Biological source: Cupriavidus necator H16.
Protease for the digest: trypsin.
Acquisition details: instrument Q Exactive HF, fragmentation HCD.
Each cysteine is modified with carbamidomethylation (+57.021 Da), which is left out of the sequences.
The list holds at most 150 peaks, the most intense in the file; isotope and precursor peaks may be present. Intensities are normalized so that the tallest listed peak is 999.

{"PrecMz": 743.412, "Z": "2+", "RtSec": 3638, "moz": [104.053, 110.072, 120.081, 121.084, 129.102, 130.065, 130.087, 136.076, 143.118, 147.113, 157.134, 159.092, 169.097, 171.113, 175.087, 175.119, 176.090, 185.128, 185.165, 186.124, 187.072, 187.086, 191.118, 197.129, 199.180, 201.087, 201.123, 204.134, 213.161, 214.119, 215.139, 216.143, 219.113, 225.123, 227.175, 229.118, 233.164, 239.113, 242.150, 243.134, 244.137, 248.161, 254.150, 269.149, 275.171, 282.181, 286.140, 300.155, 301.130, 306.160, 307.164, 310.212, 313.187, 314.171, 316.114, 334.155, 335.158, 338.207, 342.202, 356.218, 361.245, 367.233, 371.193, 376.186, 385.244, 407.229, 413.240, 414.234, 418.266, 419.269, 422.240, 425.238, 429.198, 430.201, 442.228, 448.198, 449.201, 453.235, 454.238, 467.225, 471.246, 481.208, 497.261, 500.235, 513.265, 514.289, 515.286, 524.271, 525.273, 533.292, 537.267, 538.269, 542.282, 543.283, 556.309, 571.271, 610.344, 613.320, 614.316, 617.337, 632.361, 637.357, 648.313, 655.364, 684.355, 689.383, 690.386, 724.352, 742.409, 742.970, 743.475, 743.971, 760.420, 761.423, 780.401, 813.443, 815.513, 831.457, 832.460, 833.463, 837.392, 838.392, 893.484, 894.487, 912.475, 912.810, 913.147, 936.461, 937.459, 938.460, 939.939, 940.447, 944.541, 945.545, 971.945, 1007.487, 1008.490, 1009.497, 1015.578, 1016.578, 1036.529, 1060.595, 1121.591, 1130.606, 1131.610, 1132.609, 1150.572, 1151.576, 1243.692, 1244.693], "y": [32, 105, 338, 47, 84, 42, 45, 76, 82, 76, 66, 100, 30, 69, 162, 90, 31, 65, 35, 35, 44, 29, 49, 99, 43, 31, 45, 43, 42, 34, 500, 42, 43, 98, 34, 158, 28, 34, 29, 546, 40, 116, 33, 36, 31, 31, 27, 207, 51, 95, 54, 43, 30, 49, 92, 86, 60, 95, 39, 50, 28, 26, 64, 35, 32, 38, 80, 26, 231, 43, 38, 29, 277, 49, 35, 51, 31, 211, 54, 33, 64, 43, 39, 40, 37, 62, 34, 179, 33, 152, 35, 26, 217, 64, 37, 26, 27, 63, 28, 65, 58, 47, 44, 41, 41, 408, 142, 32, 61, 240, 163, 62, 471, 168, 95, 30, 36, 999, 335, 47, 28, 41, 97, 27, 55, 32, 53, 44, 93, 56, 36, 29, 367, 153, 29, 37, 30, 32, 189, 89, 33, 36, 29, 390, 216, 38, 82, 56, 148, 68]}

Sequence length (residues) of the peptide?
Residues: 15.

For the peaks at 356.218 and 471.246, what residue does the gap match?
Taking the difference yields 115.028, in agreement with aspartate (D), residue mass 115.027.

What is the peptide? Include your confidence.
ELIDAIAAGVDGLTK
P(correct): 99%
Alternatives: none

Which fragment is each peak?
147.113	y1
248.161	y2
361.245	y3
418.266	y4
533.292	y5
632.361	y6
689.383	y7
760.420	y8
831.457	y9
944.541	y10
1015.578	y11
1130.606	y12
1243.692	y13
243.134	b2
356.218	b3
471.246	b4
542.282	b5
655.364	b6
129.102	y1-H2O
130.087	y1-NH3
813.443	y9-H2O
407.229	y9-H2O(2+)
225.123	b2-H2O
338.207	b3-H2O
453.235	b4-H2O
524.271	b5-H2O
637.357	b6-H2O
215.139	a2
514.289	a5
143.118	internal-GL-CO
157.134	internal-AI-CO
171.113	internal-GL
185.128	internal-AI
187.072	internal-DA
199.180	internal-LI-CO
201.123	internal-ID-CO
227.175	internal-LI
229.118	internal-ID
286.140	internal-DGL
300.155	internal-IDA
313.187	internal-IAAG
342.202	internal-LID
371.193	internal-DAIA
413.240	internal-LIDA
216.143	a2 iso1
244.137	b2 iso1
419.269	y4 iso1
454.238	b4-H2O iso1
525.273	b5-H2O iso1
543.283	b5 iso1
690.386	y7 iso1
761.423	y8 iso1
832.460	y9 iso1
833.463	y9 iso2
945.545	y10 iso1
1016.578	y11 iso1
1131.610	y12 iso1
1132.609	y12 iso2
1244.693	y13 iso1

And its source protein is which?
DNA-binding protein HU family (hupB2, Q0K5I0), residues 5 to 19.

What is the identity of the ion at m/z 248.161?
At m/z 248.161: y2, corresponding to the last 2 residues (TK), charge 1+.